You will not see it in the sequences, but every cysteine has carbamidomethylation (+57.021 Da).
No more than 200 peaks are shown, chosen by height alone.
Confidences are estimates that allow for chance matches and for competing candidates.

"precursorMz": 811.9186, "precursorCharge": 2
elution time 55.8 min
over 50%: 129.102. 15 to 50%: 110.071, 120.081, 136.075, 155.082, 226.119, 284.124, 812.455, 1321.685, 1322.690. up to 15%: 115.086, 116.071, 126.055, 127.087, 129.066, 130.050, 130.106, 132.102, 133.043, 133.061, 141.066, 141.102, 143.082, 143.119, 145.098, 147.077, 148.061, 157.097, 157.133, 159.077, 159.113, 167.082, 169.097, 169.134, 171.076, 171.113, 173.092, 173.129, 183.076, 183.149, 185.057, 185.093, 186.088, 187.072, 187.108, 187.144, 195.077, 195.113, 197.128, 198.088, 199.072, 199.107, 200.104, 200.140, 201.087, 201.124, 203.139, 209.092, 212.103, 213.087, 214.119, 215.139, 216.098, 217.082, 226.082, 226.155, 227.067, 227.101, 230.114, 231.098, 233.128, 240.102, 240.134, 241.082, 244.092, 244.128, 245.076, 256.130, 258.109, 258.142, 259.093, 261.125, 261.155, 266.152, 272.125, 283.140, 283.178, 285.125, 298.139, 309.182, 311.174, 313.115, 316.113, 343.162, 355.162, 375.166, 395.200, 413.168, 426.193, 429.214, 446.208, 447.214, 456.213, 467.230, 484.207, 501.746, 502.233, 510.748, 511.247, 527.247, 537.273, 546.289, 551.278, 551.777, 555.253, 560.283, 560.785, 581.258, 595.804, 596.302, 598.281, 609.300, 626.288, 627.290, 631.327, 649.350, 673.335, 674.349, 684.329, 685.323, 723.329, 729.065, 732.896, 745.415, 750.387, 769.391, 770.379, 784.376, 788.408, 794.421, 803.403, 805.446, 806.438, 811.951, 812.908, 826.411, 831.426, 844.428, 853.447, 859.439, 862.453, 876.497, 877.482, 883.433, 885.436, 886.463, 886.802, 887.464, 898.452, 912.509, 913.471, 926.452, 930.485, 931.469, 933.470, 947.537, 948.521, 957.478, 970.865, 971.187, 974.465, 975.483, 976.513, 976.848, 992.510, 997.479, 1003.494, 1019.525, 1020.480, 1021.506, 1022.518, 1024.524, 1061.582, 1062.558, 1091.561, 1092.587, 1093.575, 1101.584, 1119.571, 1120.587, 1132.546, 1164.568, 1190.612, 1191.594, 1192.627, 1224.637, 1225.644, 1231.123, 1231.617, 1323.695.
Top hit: ATEPYNAARPYSVAL [very strong, 99%]
Modified residues: none
Chemical formula: C73H111N19O23
Intensity explained: 19%
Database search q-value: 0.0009
Source protein: Chondroitin sulfate proteoglycan 4 (CSPG4, Q6UVK1)
Order taken from the database: A1-T2, P10-V13
Identified fragments:
mz,ion
132.102,y1
203.139,y2
649.350,y6
805.446,y7
876.497,y8
947.537,y9
1061.582,y10
1224.637,y11
1321.685,y12
173.092,b2
974.465,b9
155.082,b2-H2O
284.124,b3-H2O
145.098,a2
803.403,p-NH3++
375.166,int(PYN)
136.075,imm(Y)
285.125,b3-H2O M+1
1225.644,y11 M+1
1322.690,y12 M+1
1323.695,y12 M+2

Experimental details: The sample analysed here came from Homo sapiens. The study asks how the H3K27M histone mutation shapes HLA class I peptide presentation in paediatric diffuse midline glioma. Patient-derived H3K27M-mutant cell lines and isogenic lines with the mutant allele knocked out were profiled by immunopeptidomics, basal and after IFN-gamma stimulation. This subset holds the untreated BT245 parental and knockout samples, each as two acetonitrile fraction pools. Recorded for this sample: strain: BT245; material: cells; genotype: H3K27M knockout (mutant H3F3A allele disrupted); health: diffuse midline glioma, H3K27-altered; treatment: untreated; medium: tumour stem medium; extract: HLA class I immunoprecipitation (W6/32). No protease was used to prepare these peptides. MS2 spectra: HCD, acquired on Orbitrap Exploris 480.